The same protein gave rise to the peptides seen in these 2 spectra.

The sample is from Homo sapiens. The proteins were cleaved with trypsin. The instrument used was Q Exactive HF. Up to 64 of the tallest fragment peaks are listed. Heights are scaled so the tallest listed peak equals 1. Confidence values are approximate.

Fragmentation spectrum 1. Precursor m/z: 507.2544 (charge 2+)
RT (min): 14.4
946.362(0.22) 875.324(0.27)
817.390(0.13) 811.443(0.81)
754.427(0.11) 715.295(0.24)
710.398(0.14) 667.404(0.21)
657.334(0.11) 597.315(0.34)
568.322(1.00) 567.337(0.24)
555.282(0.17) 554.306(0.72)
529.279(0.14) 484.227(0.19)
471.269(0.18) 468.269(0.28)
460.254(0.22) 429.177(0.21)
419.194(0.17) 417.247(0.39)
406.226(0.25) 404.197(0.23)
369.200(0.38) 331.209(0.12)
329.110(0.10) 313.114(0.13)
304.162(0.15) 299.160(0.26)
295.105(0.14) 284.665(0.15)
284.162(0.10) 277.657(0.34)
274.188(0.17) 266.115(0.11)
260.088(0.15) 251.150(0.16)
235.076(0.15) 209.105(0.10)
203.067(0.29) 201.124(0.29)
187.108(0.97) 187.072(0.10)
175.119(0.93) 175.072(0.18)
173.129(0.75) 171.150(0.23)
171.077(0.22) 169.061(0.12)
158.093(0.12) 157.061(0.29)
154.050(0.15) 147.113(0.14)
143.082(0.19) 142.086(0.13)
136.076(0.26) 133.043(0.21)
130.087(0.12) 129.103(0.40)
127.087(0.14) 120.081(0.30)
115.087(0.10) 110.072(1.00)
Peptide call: SDGSLHIER, probability 0.99
Fragment ions:
946.362(0.22)(none) 875.324(0.27)(none)
817.390(0.13)(none) 811.443(0.81)(y7)
754.427(0.11)(y6) 715.295(0.24)(none)
710.398(0.14)(none) 667.404(0.21)(none)
657.334(0.11)(none) 597.315(0.34)(none)
568.322(1.00)(none) 567.337(0.24)(none)
555.282(0.17)(none) 554.306(0.72)(y4)
529.279(0.14)(none) 484.227(0.19)(none)
471.269(0.18)(none) 468.269(0.28)(none)
460.254(0.22)(none) 429.177(0.21)(none)
419.194(0.17)(none) 417.247(0.39)(y3)
406.226(0.25)(y7++) 404.197(0.23)(none)
369.200(0.38)(y6-NH3++) 331.209(0.12)(none)
329.110(0.10)(b4-H2O) 313.114(0.13)(none)
304.162(0.15)(y2) 299.160(0.26)(none)
295.105(0.14)(none) 284.665(0.15)(none)
284.162(0.10)(none) 277.657(0.34)(y4++)
274.188(0.17)(none) 266.115(0.11)(none)
260.088(0.15)(b3) 251.150(0.16)(none)
235.076(0.15)(none) 209.105(0.10)(none)
203.067(0.29)(b2) 201.124(0.29)(none)
187.108(0.97)(none) 187.072(0.10)(none)
175.119(0.93)(y1) 175.072(0.18)(a2)
173.129(0.75)(none) 171.150(0.23)(none)
171.077(0.22)(none) 169.061(0.12)(none)
158.093(0.12)(y1-NH3) 157.061(0.29)(none)
154.050(0.15)(none) 147.113(0.14)(none)
143.082(0.19)(none) 142.086(0.13)(none)
136.076(0.26)(none) 133.043(0.21)(none)
130.087(0.12)(none) 129.103(0.40)(none)
127.087(0.14)(none) 120.081(0.30)(none)
115.087(0.10)(none) 110.072(1.00)(imm. H)

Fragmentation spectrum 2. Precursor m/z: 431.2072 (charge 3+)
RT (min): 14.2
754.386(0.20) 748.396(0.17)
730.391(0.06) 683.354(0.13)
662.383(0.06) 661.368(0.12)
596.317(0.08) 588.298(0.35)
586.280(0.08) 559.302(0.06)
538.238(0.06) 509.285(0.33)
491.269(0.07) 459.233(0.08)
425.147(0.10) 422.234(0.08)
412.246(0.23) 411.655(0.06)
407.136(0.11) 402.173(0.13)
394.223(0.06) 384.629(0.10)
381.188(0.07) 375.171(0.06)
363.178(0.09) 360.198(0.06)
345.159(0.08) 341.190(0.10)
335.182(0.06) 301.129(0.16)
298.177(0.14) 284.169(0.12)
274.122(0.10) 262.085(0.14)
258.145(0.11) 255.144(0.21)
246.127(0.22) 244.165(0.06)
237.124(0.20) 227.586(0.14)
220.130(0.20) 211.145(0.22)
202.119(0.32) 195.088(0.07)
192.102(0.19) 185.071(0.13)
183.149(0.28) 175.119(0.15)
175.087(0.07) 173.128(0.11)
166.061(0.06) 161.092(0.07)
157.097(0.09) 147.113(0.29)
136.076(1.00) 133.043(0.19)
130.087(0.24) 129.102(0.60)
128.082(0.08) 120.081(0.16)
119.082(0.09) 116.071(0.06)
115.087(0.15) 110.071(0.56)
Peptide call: YTC[+57.0215]LASSPAGHK, probability 0.99
Fragment ions:
754.386(0.20)(y8) 748.396(0.17)(none)
730.391(0.06)(none) 683.354(0.13)(y7)
662.383(0.06)(none) 661.368(0.12)(none)
596.317(0.08)(y6) 588.298(0.35)(none)
586.280(0.08)(none) 559.302(0.06)(none)
538.238(0.06)(b4) 509.285(0.33)(y5)
491.269(0.07)(none) 459.233(0.08)(none)
425.147(0.10)(b3) 422.234(0.08)(none)
412.246(0.23)(none) 411.655(0.06)(none)
407.136(0.11)(b3-H2O) 402.173(0.13)(none)
394.223(0.06)(y4-H2O) 384.629(0.10)(none)
381.188(0.07)(none) 375.171(0.06)(int TC[+57.0215]L)
363.178(0.09)(int PAGH) 360.198(0.06)(none)
345.159(0.08)(int C[+57.0215]LA) 341.190(0.10)(y3)
335.182(0.06)(none) 301.129(0.16)(none)
298.177(0.14)(none) 284.169(0.12)(y2)
274.122(0.10)(none) 262.085(0.14)(none)
258.145(0.11)(none) 255.144(0.21)(y5++)
246.127(0.22)(none) 244.165(0.06)(none)
237.124(0.20)(a2) 227.586(0.14)(none)
220.130(0.20)(none) 211.145(0.22)(none)
202.119(0.32)(none) 195.088(0.07)(none)
192.102(0.19)(none) 185.071(0.13)(none)
183.149(0.28)(none) 175.119(0.15)(none)
175.087(0.07)(none) 173.128(0.11)(none)
166.061(0.06)(none) 161.092(0.07)(none)
157.097(0.09)(none) 147.113(0.29)(y1)
136.076(1.00)(imm. Y) 133.043(0.19)(imm. C(cam))
130.087(0.24)(y1-NH3) 129.102(0.60)(y1-H2O)
128.082(0.08)(none) 120.081(0.16)(none)
119.082(0.09)(none) 116.071(0.06)(none)
115.087(0.15)(none) 110.071(0.56)(imm. H)

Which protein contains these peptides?
Hemicentin-1 (HMCN1, Q96RW7).